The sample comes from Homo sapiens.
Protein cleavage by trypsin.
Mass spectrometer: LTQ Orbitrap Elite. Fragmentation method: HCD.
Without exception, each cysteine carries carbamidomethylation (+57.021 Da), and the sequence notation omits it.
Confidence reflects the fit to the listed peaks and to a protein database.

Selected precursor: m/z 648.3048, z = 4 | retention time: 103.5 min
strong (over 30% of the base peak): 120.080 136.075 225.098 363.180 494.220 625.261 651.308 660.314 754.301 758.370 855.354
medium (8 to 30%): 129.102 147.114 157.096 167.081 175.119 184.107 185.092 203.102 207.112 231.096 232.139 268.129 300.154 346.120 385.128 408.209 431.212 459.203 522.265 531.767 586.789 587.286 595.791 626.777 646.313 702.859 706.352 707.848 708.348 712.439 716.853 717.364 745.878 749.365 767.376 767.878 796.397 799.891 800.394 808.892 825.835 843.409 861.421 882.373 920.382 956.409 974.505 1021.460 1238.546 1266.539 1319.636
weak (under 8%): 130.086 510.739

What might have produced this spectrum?
EGLLHSSHISEELTTTTEMMMGR (prob. 99%)

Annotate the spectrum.
625.26 y5; 660.31 b12²⁺; 494.22 y4; 754.30 y6; 363.18 y3; 855.35 y7; 651.31 b12-H2O²⁺; 758.37 b14-H2O²⁺; 225.10 internal-HS; 716.85 b13²⁺; 185.09 internal-TT-H2O; 595.79 b11²⁺; 587.29 b11-H2O²⁺ M+1; 232.14 y2; 586.79 b11-H2O²⁺; 431.21 b8²⁺; 956.41 y8; 300.15 b3; 203.10 internal-TT; 861.42 b8; 708.35 b13-H2O²⁺ M+1; 175.12 y1; 707.85 b13-H2O²⁺; 974.51 b9; 522.27 b10-H2O²⁺; 231.10 internal-TE; 767.88 b14²⁺ M+1; 767.38 b14²⁺; 1319.64 b12; 808.89 b15-H2O²⁺; 843.41 b8-H2O; 706.35 b7-H2O

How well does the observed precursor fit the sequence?
Calculation gives m/z 648.3041, hence an error of +1.1 ppm.